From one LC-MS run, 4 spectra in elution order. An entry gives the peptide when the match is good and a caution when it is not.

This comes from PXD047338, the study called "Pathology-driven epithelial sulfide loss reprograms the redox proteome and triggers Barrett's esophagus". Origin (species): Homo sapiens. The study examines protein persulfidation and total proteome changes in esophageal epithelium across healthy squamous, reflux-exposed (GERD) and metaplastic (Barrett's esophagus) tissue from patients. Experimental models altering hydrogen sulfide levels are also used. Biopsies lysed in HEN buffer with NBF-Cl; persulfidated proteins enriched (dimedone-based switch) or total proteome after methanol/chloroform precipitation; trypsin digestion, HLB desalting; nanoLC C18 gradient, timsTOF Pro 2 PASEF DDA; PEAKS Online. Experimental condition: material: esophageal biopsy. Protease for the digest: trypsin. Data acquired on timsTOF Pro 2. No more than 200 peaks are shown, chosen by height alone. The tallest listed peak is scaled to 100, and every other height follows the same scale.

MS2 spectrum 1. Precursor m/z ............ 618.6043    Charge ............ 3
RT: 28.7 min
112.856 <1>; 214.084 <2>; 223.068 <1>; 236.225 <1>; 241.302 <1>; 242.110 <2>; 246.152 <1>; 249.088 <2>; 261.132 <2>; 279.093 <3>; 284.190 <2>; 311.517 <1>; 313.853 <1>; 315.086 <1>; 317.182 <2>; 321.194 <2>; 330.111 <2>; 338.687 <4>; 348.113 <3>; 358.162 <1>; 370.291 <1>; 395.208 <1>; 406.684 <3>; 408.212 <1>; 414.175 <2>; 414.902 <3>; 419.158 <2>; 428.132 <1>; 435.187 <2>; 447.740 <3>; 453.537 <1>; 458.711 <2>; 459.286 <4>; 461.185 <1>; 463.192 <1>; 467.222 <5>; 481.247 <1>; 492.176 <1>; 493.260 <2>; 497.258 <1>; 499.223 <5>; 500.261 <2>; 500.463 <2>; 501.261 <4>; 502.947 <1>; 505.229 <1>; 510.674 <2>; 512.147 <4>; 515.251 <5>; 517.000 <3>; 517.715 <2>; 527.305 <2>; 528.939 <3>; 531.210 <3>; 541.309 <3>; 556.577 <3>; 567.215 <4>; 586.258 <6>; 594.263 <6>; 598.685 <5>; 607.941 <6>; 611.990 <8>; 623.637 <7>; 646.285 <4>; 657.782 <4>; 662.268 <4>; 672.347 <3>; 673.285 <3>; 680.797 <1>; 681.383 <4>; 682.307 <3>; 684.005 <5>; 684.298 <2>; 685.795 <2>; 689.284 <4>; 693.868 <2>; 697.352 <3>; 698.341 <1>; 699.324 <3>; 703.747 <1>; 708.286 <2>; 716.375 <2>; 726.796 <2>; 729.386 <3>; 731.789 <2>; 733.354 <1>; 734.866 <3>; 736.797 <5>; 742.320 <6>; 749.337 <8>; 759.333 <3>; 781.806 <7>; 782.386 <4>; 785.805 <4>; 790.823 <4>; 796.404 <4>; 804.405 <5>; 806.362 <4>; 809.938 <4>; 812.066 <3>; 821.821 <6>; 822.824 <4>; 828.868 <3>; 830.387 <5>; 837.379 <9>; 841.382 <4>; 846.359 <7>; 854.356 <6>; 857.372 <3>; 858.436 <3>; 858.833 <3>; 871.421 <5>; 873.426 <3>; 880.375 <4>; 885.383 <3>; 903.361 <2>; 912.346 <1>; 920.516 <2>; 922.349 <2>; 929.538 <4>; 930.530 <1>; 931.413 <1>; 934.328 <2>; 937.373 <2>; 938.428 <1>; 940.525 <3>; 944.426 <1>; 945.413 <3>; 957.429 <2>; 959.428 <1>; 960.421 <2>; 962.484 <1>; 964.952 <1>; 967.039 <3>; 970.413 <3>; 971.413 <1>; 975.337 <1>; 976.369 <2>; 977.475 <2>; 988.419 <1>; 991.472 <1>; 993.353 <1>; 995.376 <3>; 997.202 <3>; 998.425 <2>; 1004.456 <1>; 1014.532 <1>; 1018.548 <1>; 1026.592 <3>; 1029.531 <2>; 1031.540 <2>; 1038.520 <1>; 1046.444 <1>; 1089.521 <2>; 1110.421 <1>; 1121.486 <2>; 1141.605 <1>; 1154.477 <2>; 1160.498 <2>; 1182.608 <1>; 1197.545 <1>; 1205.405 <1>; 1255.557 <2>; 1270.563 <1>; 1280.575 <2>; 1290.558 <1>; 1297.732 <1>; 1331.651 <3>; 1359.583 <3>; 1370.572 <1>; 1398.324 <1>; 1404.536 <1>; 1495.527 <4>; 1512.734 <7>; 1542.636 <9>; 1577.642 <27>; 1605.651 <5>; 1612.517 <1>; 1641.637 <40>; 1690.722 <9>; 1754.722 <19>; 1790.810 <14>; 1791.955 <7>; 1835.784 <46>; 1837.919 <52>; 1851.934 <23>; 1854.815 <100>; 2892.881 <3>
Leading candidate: none found

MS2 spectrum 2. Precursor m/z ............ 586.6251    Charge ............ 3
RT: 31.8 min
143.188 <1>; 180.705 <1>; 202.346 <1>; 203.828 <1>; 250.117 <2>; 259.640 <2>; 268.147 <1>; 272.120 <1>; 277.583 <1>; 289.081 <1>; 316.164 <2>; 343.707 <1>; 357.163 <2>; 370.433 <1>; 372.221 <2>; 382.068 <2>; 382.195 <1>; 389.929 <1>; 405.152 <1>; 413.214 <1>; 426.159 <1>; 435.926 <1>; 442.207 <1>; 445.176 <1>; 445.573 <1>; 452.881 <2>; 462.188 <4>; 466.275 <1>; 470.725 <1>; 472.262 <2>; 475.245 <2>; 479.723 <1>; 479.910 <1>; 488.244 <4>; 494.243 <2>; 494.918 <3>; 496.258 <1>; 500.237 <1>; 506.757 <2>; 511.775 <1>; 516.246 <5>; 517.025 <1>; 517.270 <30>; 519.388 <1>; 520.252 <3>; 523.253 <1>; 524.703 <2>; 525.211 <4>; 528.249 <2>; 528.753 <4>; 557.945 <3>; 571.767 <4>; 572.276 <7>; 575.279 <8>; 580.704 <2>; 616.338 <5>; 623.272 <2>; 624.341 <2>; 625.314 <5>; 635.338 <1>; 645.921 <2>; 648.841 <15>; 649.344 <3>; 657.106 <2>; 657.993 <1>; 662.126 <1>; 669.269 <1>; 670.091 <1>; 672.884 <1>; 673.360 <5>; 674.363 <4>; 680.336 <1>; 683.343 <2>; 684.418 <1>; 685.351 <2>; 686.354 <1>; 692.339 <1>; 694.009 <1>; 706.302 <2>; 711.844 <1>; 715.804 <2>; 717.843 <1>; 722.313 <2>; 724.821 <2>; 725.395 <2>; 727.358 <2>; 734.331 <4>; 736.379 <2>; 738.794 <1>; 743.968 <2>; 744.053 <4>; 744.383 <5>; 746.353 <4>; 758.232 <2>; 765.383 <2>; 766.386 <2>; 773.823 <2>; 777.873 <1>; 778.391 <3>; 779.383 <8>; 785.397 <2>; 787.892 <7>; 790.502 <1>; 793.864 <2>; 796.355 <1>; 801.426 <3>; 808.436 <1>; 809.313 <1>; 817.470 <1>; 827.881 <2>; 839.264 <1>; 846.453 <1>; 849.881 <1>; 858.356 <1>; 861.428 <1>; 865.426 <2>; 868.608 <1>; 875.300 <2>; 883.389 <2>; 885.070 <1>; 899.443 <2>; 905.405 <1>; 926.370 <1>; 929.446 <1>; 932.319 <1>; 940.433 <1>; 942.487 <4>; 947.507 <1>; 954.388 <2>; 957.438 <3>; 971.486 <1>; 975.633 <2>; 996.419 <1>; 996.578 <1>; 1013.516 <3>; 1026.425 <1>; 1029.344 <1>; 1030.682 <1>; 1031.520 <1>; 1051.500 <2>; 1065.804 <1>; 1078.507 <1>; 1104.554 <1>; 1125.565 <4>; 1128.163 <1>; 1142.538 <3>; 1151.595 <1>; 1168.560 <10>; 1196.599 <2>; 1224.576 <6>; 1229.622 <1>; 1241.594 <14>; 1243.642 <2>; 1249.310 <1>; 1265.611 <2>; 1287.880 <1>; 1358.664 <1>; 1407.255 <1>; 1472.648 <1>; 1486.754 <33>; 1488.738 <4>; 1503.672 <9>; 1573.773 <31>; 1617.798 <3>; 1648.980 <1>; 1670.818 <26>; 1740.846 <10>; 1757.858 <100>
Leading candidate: SPSW[Trp->Kynurenin]QRPNQGVPSTGR
Probability correct: 80%
Other possibilities: none close
Fragment assignments: 272.12 b3; 316.16 y3-NH3; 462.19 b4; 496.26 internal-QRPN; 500.24 y5-NH3; 506.76 y10^2+; 517.27 y5; 571.77 b10^2+; 616.34 y6; 648.84 y12^2+; 649.34 y12^2+ 13C; 673.36 y7; 674.36 y7 13C; 746.35 b6; 778.39 y14-H2O^2+; 801.43 y8; 940.43 b8-NH3; 957.44 b8; 1142.54 b10; 1151.60 y11-NH3; 1224.58 b11-NH3; 1241.59 b11; 1486.75 y13; 1573.77 y14; 1670.82 y15; 1757.86 precursor

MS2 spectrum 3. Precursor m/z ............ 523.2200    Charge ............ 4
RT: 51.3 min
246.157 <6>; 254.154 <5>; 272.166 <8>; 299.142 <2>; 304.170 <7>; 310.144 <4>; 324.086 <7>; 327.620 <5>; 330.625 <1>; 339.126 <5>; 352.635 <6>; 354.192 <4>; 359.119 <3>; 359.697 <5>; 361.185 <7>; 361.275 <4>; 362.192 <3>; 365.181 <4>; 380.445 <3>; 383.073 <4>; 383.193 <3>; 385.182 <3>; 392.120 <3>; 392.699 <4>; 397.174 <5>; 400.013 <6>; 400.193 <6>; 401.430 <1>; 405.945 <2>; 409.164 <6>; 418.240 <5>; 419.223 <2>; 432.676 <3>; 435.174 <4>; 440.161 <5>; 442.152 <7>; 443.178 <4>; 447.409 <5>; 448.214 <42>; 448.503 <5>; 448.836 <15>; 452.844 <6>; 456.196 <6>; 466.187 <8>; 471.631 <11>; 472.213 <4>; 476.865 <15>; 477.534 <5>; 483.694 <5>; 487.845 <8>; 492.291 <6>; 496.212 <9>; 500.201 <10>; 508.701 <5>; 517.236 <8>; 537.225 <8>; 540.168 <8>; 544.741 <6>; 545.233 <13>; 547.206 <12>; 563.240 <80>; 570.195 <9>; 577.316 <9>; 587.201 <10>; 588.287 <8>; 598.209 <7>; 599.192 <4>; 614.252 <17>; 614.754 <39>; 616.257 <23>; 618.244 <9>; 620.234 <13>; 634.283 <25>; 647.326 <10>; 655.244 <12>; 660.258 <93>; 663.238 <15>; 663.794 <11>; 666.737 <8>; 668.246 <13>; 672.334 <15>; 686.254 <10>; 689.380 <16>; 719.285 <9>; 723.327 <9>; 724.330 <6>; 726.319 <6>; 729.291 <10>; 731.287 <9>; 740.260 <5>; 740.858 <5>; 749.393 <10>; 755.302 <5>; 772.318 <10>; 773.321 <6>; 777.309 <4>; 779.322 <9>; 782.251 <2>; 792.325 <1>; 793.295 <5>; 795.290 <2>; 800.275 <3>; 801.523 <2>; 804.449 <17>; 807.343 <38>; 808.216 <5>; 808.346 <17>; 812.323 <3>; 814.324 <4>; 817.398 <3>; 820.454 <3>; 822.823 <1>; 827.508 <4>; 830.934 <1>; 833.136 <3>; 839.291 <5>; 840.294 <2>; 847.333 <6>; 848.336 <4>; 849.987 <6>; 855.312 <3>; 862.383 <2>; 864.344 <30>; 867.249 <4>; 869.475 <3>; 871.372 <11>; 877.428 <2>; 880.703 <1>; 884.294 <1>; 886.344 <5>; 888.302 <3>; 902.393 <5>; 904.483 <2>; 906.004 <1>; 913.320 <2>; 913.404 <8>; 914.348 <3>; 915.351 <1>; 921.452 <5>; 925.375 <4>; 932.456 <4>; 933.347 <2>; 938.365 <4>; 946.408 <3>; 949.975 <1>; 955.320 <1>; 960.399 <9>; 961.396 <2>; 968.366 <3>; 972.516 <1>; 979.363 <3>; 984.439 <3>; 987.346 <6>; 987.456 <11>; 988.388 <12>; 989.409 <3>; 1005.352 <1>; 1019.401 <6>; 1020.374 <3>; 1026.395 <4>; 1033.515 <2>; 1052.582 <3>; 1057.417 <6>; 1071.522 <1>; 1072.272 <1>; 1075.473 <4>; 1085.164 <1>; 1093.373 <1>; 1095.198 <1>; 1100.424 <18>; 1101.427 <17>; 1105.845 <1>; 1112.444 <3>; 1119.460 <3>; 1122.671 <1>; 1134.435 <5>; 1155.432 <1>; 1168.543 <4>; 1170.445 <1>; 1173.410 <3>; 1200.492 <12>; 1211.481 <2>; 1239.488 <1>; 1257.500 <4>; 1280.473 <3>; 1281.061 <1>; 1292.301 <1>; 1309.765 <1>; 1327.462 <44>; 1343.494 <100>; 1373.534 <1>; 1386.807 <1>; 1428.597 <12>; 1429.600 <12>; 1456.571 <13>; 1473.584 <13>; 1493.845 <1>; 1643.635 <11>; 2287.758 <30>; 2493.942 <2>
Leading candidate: GDRSEDFGVNEDLADSDAR with a sodium ion in place of a proton (+21.982 Da) (unlocalised)
Probability correct: 90%
Other possibilities: none close
Protein: Annexin A1 (ANXA1, P04083)
Fragment assignments: 246.16 y2; 361.19 y3; 362.19 y3 13C; 365.18 y7-H2O^2+; 432.68 b8^2+; 448.21 y4; 517.24 a5; 545.23 b5; 563.24 y5; 614.75 b11^2+; 616.26 y6-H2O; 634.28 y6; 660.26 b6; 755.30 b14-H2O^2+; 847.33 b8-NH3; 848.34 b8-NH3 13C; 862.38 y8; 864.34 b8; 914.35 b17-NH3^2+; 946.41 b9-NH3; 1211.48 b11-NH3; 1343.49 b12; 1428.60 a13; 1429.60 a13 13C; 1456.57 b13

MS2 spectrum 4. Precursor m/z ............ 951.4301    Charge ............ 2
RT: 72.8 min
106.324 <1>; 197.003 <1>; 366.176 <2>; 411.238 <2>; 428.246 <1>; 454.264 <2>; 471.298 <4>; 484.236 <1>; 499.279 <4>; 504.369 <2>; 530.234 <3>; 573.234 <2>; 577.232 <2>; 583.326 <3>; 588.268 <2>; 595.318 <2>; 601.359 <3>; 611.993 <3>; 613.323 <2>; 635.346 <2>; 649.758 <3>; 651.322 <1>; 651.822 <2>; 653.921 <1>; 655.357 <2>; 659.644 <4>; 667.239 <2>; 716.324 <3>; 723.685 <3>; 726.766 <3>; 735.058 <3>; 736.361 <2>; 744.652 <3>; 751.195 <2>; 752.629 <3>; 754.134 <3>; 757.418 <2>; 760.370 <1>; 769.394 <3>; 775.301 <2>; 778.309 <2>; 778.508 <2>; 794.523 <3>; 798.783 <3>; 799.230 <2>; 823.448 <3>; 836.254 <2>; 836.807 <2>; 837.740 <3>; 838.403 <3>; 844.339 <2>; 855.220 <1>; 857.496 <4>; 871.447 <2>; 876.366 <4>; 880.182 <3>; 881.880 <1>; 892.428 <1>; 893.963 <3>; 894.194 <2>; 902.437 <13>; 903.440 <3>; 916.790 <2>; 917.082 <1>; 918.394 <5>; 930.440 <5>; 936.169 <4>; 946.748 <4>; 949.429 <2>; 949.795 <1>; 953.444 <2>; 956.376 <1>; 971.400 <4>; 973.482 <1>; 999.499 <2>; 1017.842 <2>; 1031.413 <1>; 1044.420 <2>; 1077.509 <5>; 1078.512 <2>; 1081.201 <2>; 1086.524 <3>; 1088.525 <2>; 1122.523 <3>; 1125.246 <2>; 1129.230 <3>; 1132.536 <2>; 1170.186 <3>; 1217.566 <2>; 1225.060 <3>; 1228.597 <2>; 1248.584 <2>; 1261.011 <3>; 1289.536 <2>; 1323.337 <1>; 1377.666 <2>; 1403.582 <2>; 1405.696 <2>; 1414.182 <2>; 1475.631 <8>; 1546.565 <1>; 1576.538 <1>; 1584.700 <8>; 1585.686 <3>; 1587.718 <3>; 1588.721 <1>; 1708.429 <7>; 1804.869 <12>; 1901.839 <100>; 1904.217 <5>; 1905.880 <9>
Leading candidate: GGSLLAGGGGFGGGSLSGGGGS[Phospho]R
Probability correct: 40%
Other possibilities: GGSLLAGGGGFGGGSLS[Phospho]GGGGSR (confidence 35%)
Fragment assignments for the first candidate: 428.25 b5; 499.28 b6; 595.32 b8-H2O; 613.32 b8; 902.44 precursor-H3PO4^2+; 930.44 y12-H3PO4; 971.40 y11; 1077.51 y13-H3PO4; 1078.51 y13-H3PO4 13C; 1132.54 b15; 1248.58 y16-H3PO4; 1289.54 y15; 1403.58 y17; 1587.72 y19; 1588.72 y19 13C